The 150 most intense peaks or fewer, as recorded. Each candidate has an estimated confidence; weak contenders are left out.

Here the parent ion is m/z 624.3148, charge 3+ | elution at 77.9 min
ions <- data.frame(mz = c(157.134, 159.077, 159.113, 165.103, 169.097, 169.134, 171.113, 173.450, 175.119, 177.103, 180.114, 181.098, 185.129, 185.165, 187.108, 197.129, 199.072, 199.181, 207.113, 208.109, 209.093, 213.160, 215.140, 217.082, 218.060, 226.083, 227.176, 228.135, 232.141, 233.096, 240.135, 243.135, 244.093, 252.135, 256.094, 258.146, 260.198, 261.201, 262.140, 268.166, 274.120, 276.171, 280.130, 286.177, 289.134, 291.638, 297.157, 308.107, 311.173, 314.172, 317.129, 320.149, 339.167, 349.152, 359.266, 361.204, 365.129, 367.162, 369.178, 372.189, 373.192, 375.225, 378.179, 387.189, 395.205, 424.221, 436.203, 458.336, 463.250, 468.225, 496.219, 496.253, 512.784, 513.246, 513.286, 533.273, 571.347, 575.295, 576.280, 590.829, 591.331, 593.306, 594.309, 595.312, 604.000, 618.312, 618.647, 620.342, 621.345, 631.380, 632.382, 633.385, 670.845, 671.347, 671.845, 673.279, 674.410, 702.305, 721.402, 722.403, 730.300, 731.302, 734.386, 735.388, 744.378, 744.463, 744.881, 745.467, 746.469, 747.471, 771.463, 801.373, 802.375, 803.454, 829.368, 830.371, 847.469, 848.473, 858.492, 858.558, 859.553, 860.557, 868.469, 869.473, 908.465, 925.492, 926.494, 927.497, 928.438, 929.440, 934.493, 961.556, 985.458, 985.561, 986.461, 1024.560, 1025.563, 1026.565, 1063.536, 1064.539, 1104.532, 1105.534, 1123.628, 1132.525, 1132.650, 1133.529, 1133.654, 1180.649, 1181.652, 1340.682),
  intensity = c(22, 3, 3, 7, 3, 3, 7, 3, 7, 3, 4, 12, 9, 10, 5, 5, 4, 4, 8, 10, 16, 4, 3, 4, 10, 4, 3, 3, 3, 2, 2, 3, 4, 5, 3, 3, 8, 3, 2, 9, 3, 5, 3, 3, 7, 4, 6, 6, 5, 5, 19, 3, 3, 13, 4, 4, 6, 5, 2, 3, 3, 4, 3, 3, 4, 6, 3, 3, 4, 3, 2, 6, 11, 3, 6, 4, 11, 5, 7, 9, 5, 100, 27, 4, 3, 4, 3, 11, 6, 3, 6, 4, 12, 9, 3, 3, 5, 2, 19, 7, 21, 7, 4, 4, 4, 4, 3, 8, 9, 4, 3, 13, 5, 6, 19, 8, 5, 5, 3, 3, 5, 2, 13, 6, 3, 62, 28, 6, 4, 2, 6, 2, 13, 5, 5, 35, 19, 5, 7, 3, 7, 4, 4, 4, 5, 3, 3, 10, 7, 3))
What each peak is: 175.119 (y1); 232.141 (y2); 395.205 (y3); 496.253 (y4); 593.306 (y5); 721.402 (y6); 361.204 (y6++); 868.469 (y7); 925.492 (y8); 463.250 (y8++); 1024.560 (y9); 512.784 (y9++); 1123.628 (y10); 1180.649 (y11); 590.829 (y11++); 1340.682 (y12); 670.845 (y12++); 744.378 (y13++); 297.157 (b3); 378.179 (y3-NH3); 575.295 (y5-H2O); 576.280 (y5-NH3); 908.465 (y8-NH3); 208.109 (b2-H2O); 209.093 (b2-NH3); 280.130 (b3-NH3); 367.162 (b4-NH3); 513.246 (b5-H2O); 673.279 (b6-H2O); 730.300 (b7-H2O); 829.368 (b8-H2O); 928.438 (b9-H2O); 985.458 (b10-H2O); 1132.525 (b11-H2O); 618.312 (prec-H2O+++); 159.077 (int(AS)); 169.097 (int(PA)); 218.060 (int(C[Carbamidomethyl]G)); 276.171 (int(FK)); 308.107 (int(FC[Carbamidomethyl])); 317.129 (int(C[Carbamidomethyl]GV)); 365.129 (int(FC[Carbamidomethyl]G)); 513.286 (y9++ 13C); 591.331 (y11++ 13C); 594.309 (y5 13C); 595.312 (y5 13C2); 618.647 (prec-H2O+++ 13C); 671.347 (y12++ 13C); 671.845 (y12++ 13C2); 722.403 (y6 13C); 731.302 (b7-H2O 13C); 744.881 (y13++ 13C); 830.371 (b8-H2O 13C); 869.473 (y7 13C); 926.494 (y8 13C); 927.497 (y8 13C2); 929.440 (b9-H2O 13C); 986.461 (b10-H2O 13C); 1025.563 (y9 13C); 1026.565 (y9 13C2); 1133.529 (b11-H2O 13C); 1181.652 (y11 13C)
Match: QPASFC[Carbamidomethyl]GVVGFKPTYGR
Confidence: almost certain, 99%
Close rivals: n/a
Chemical formula: C85H127N23O23S
Calculated monoisotopic mass: 1869.9196 Da
Matched intensity: 60%
Cleavages seen: 14 of 16
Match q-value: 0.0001
Order not fixed by the main ion series: Q1-A3

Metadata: Sample organism: Fusobacterium nucleatum subsp. nucleatum ATCC 23726. Sample conditions: strain: ATCC 23726; material: cells; genome: NZ_CP028109.1. The sample was digested using trypsin. Spectra were acquired by HCD fragmentation; the instrument was Orbitrap Fusion.